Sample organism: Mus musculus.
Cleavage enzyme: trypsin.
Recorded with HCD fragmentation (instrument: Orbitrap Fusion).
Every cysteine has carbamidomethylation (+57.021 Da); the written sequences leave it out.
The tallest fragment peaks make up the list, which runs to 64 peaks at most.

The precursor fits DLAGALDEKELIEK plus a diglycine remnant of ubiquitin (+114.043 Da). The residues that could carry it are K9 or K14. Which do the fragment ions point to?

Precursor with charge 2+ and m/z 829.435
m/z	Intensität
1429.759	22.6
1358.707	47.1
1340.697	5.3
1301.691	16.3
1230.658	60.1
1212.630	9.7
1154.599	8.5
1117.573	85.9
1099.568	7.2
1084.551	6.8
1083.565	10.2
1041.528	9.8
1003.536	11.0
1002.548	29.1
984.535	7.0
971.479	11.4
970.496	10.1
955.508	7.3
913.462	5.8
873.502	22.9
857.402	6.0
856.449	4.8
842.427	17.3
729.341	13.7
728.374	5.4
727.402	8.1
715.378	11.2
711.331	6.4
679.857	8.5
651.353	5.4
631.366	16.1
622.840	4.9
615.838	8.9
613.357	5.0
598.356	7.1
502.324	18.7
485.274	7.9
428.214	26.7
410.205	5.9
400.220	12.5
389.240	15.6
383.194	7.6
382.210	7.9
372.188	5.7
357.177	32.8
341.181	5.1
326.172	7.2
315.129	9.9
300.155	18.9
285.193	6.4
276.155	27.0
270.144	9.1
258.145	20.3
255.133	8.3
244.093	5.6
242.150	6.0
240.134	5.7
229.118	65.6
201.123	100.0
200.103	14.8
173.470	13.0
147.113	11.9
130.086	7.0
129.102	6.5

Agreement with y2 at 276.155, y4 at 502.324 and y5 at 631.366 is found for K9 but not for K14. With the modification at K9, the peptide reads DLAGALDEK(gg)ELIEK.

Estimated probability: 0.99
Identified fragments: 129.102 is y1-H2O, 130.086 is y1-NH3, 147.113 is y1, 200.103 is int AGA, 201.123 is a2, 229.118 is b2, 242.150 is int LAG, 258.145 is y2-H2O, 276.155 is y2, 300.155 is b3, 357.177 is b4, 372.188 is int EK(gg), 389.240 is y3, 400.220 is a5, 410.205 is b5-H2O, 428.214 is b5, 485.274 is int K(gg)EL, 502.324 is y4, 598.356 is int K(gg)ELI, 613.357 is y5-H2O, 615.838 is y9^2, 631.366 is y5, 651.353 is y10^2, 679.857 is y11^2, 715.378 is y12^2, 873.502 is y6, 984.535 is y7-H2O, 1002.548 is y7, 1099.568 is y8-H2O, 1117.573 is y8, 1230.658 is y9, 1301.691 is y10, 1340.697 is y11-H2O, 1358.707 is y11, 1429.759 is y12